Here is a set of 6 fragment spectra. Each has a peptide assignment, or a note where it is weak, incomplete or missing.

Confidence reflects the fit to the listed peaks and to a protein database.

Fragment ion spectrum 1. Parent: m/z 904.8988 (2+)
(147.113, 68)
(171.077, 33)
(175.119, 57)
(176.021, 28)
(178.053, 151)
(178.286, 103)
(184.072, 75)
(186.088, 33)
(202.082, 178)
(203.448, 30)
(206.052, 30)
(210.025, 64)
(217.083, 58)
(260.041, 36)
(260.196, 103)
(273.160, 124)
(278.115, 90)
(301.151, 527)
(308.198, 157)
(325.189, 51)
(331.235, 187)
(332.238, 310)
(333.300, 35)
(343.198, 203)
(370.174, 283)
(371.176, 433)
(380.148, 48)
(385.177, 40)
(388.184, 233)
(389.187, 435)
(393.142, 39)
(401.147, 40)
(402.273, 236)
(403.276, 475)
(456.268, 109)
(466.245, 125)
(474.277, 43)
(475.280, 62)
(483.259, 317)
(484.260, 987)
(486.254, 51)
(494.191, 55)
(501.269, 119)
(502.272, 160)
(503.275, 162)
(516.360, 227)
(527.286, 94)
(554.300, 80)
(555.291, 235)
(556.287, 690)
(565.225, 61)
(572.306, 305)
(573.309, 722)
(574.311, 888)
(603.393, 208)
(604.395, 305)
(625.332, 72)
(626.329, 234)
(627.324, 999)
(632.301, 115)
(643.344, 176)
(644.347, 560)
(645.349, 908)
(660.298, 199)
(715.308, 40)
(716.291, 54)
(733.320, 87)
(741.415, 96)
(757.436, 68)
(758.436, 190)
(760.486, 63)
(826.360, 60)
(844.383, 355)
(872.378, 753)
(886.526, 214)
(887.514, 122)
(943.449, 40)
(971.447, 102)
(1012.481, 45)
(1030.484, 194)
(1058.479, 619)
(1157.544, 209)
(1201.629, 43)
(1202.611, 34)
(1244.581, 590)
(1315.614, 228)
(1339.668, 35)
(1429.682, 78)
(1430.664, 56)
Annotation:
y1+ 175.119
y6+ 660.298
y8+ 872.378
y9+ 971.447
y10+ 1058.479
y11+ 1157.544
y12+ 1244.581
y13+ 1315.614
b2+ 217.083
b3+ 380.148
b4+ 494.191
b5+ 565.225
b7-H2O+ 733.320
Matches: {"TDYNASVSVPDS[Formyl]SGPER": "very low, 30%", "TDYNASVSVPDSS[Formyl]GPER": "very low, 30%", "TDYNASVS[Formyl]VPDSSGPER": "very low, 20%"}
The site of the modification is ambiguous.

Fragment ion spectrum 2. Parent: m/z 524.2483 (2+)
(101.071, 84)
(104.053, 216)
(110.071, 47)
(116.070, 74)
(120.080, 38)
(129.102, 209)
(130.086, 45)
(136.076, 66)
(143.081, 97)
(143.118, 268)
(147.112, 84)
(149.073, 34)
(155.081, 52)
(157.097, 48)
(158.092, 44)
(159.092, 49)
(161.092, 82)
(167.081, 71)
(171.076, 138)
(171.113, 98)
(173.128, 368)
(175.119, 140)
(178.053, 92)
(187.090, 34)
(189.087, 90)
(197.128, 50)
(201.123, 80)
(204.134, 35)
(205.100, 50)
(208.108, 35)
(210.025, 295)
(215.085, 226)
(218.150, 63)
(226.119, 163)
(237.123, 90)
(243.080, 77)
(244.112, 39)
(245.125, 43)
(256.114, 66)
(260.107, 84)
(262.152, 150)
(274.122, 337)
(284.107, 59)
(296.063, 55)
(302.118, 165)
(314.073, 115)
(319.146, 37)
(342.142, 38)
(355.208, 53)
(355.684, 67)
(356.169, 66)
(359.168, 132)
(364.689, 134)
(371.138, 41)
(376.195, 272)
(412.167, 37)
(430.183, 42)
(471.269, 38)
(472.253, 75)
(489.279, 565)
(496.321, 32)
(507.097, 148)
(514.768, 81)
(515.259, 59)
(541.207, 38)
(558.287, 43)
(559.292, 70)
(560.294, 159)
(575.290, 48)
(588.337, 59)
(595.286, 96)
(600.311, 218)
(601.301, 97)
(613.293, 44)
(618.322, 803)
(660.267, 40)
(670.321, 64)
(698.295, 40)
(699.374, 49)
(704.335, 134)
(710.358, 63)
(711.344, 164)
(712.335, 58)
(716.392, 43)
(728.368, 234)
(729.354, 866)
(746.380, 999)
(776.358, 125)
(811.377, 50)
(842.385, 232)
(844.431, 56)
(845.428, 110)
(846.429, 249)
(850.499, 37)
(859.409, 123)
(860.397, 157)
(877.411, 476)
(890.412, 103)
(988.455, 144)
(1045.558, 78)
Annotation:
y1+ 175.119
y2+ 262.152
y3+ 376.195
y4+ 489.279
y5+ 618.322
y6+ 746.380
b2+ 171.076
b3+ 302.118
y1-NH3+ 158.092
y2-NH3+ 245.125
y3-NH3+ 359.168
y4-H2O+ 471.269
y4-NH3+ 472.253
y5-H2O+ 600.311
y5-NH3+ 601.301
y6-H2O+ 728.368
y6-NH3+ 729.354
y6-H2O++ 364.689
y7-H2O+ 859.409
y7-NH3+ 860.397
b3-H2O+ 284.107
b4-H2O+ 412.167
b5-H2O+ 541.207
a2+ 143.081
a3+ 274.122
int(T[Dehydrated]M-CO) 187.090
int(T[Dehydrated]M) 215.085
int(MQ) 260.107
Imm-Q 101.071
Imm-M 104.053
Matches: {"ST[Dehydrated]MQELNSR": "low, 45%", "S[Dehydrated]TMQELNSR": "very low, 30%"}
The site of the modification is ambiguous.

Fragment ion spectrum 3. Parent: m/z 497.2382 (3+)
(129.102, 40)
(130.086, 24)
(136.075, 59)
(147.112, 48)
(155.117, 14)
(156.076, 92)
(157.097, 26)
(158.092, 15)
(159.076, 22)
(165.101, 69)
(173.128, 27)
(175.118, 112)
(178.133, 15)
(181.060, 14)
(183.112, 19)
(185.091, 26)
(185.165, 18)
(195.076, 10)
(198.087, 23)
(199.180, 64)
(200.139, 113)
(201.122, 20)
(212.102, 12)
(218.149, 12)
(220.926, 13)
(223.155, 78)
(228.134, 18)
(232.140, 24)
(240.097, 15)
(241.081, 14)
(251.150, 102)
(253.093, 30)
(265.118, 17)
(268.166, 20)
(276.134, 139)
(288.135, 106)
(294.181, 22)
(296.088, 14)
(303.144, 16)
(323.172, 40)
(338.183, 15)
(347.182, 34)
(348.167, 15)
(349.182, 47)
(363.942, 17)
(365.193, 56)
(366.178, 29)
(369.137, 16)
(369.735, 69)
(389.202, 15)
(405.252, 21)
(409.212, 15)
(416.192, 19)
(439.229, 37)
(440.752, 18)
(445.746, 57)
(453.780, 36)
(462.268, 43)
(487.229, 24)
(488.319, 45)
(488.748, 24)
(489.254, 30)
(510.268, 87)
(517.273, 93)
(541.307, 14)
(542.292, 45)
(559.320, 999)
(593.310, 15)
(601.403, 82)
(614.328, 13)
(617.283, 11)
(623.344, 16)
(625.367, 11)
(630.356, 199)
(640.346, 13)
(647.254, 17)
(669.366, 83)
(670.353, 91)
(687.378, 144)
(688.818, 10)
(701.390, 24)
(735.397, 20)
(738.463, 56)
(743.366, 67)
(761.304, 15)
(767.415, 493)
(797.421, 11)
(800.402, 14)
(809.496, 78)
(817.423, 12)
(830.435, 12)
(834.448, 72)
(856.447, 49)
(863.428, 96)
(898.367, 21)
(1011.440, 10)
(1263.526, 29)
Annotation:
y1+ 156.076
y2+ 303.144
y4+ 487.229
y5+ 647.254
y6+ 761.304
y7+ 898.367
y8+ 1011.440
y10+ 1263.526
y11++ 688.818
a2+ 199.180
Matches: {"LIDHLHNC[Carbamidomethyl]PSFH": "high, 90%"}

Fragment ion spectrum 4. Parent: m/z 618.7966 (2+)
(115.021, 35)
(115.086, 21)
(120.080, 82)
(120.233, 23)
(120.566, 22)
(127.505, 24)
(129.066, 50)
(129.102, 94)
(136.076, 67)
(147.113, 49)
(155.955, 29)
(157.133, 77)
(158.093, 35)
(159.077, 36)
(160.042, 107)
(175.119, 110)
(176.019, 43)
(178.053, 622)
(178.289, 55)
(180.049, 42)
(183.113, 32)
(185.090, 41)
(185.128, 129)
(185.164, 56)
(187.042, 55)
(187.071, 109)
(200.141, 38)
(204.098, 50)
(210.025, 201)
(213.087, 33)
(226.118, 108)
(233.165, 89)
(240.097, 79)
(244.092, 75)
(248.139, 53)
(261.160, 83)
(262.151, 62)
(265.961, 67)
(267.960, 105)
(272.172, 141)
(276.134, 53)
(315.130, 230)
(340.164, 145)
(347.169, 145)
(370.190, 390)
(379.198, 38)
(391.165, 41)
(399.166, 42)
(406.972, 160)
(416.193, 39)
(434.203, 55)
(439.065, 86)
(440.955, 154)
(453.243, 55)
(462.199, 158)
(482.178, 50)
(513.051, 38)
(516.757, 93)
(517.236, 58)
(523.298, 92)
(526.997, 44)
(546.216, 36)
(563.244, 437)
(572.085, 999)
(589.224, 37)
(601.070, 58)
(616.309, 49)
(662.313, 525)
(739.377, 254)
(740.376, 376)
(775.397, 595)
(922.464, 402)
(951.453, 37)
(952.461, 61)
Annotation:
y1+ 175.119
y3+ 347.169
y5+ 563.244
y6+ 662.313
y8+ 922.464
b2+ 187.071
b3+ 315.130
b4+ 462.199
b7+ 775.397
y1-NH3+ 158.093
y5-NH3+ 546.216
y7-H2O++ 379.198
y9-H2O++ 516.757
a2+ 159.077
a4+ 434.203
int(DQF) 391.165
Imm-F 120.080
Matches: {"ADQFLVTDS[Formyl]GR": "moderate, 65%", "ADQFLVT[Formyl]DSGR": "very low, 25%"}
The site of the modification is ambiguous.

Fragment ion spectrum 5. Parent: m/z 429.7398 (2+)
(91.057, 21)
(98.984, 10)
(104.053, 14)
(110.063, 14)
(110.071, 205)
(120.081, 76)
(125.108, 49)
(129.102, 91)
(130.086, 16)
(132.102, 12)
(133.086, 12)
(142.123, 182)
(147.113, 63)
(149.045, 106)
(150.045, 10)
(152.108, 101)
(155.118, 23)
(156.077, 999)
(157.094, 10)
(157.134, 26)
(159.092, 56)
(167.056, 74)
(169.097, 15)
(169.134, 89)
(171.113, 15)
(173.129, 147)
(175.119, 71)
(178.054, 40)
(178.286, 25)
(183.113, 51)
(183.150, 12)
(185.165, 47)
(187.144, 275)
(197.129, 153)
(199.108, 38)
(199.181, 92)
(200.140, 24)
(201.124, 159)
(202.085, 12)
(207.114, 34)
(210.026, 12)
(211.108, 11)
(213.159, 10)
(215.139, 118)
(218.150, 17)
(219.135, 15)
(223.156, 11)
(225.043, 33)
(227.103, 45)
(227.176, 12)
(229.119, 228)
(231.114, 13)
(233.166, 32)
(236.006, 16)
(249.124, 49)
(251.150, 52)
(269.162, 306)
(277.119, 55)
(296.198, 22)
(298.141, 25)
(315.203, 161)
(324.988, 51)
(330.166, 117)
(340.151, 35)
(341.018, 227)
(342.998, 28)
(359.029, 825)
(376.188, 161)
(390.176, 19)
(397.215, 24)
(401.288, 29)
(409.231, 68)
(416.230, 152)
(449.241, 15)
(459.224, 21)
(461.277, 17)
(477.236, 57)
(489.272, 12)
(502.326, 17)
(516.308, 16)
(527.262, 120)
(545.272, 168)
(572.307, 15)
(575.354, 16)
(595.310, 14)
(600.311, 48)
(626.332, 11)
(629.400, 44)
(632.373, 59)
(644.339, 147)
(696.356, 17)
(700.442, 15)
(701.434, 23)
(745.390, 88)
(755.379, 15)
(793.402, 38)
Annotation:
y1+ 156.077
y2+ 269.162
y3+ 416.230
y4+ 545.272
y5+ 644.339
y6+ 745.390
b2+ 215.139
y2-H2O+ 251.150
y4-H2O+ 527.262
y5-H2O+ 626.332
b2-H2O+ 197.129
b3-H2O+ 296.198
b5-H2O+ 572.307
a2+ 187.144
int(TVE) 330.166
int(VEF) 376.188
int(TVEF) 477.236
int(VEFL) 489.272
Imm-H 110.071
Imm-F 120.081
Matches: {"LTVEFLH": "very high, 99%"}

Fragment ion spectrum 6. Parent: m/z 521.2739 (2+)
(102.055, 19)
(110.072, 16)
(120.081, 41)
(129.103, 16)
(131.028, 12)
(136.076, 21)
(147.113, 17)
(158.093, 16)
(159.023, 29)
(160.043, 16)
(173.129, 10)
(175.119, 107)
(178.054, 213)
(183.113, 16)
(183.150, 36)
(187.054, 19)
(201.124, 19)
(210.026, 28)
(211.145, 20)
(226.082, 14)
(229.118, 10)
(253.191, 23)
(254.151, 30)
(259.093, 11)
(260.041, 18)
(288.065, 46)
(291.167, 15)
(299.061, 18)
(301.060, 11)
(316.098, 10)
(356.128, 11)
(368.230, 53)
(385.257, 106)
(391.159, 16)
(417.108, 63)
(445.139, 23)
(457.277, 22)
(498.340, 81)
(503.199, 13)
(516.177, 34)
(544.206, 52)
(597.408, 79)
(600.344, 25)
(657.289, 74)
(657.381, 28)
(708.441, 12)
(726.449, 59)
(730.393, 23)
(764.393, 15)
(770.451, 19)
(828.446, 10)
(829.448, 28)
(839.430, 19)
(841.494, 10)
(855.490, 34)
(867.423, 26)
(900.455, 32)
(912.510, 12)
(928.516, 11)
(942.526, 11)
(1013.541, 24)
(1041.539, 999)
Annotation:
y1+ 175.119
y3+ 385.257
y4+ 498.340
y5+ 597.408
y6+ 726.449
b3+ 316.098
b4+ 445.139
b5+ 544.206
b6+ 657.289
b8+ 867.423
y1-NH3+ 158.093
y3-NH3+ 368.230
y6-H2O+ 708.441
b2-H2O+ 187.054
a8+ 839.430
precursor+ 1041.539
Imm-E 102.055
Matches: {"M[Oxidation]GE[Dehydrated]EVIPLR": "very low, 35%"}

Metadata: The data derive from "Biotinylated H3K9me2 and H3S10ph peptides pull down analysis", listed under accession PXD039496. Species: Mus musculus. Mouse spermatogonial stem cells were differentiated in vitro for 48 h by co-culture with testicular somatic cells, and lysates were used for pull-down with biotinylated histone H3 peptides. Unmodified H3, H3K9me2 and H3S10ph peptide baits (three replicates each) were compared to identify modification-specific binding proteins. Digested with trypsin. Instrument: Orbitrap Fusion Lumos. Fragments with a clear isotope pattern were recalculated as singly charged ions.